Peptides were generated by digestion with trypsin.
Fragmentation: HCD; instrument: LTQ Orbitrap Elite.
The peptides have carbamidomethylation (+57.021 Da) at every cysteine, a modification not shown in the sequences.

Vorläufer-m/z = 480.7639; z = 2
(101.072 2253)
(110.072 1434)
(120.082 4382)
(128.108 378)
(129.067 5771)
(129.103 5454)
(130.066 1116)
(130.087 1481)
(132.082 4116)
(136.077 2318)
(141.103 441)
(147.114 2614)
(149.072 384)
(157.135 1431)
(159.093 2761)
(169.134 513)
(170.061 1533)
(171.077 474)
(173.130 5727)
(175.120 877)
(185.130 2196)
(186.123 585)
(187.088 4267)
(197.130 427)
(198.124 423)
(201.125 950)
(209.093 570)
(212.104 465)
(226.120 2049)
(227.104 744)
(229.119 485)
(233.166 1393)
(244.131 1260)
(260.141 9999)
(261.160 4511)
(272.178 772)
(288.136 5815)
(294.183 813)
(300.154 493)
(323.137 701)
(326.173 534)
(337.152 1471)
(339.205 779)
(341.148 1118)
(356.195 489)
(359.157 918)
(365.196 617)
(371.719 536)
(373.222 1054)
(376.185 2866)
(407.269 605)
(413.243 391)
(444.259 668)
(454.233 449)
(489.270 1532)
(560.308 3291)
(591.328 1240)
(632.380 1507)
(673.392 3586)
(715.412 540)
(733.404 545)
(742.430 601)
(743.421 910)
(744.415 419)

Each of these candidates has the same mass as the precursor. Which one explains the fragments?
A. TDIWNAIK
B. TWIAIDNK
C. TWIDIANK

Select B (TWIAIDNK).

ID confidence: 99%
Ions assigned: 147.114 [y1], 261.160 [y2], 376.185 [y3], 489.270 [y4], 560.308 [y5], 673.392 [y6], 288.136 [b2], 129.103 [y1-18], 130.087 [y1-17], 244.131 [y2-17], 359.157 [y3-17], 260.141 [a2], 373.222 [a3], 300.154 [internal AID], 413.243 [internal IAID], 159.093 [W immonium]